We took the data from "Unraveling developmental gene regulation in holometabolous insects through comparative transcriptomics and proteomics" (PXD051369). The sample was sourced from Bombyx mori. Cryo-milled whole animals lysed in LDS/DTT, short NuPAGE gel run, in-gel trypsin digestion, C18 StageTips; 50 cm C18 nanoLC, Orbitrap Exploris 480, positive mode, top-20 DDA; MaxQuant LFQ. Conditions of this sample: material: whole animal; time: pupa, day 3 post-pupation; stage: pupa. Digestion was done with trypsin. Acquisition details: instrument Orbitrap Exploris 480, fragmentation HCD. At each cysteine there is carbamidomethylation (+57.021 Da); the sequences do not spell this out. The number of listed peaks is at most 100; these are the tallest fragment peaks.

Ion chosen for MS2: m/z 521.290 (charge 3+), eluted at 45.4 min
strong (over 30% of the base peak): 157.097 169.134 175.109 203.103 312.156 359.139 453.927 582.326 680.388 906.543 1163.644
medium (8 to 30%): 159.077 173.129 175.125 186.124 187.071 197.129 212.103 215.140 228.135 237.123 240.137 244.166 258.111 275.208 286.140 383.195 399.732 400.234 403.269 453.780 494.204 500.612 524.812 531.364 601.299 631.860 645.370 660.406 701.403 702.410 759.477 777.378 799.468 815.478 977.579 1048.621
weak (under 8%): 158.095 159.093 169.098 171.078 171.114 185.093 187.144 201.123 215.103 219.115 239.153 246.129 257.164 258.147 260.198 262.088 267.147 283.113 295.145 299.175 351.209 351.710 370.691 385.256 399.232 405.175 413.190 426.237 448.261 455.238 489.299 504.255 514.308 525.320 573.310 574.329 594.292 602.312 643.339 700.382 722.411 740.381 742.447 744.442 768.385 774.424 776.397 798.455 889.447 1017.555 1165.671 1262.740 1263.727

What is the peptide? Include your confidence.
1) TTPVDAAFVEKQKK | very high

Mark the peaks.
175.109 a2 | 185.093 b2-18 | 203.103 b2 | 258.111 DAA internal | 275.208 y2 | 286.140 VDA internal | 312.156 PVD internal | 383.195 PVDA internal | 385.256 y3-18 | 403.269 y3 | 405.175 DAAF internal | 453.780 y7^2+ | 453.927 y12^3+ | 489.299 y8^2+ | 524.812 y9^2+ | 531.364 y4 | 582.326 y10^2+ | 601.299 PVDAAF internal | 631.860 y11^2+ | 660.406 y5 | 680.388 y12^2+ | 742.447 y6-17 | 759.477 y6 | 906.543 y7 | 977.579 y8 | 1048.621 y9 | 1163.644 y10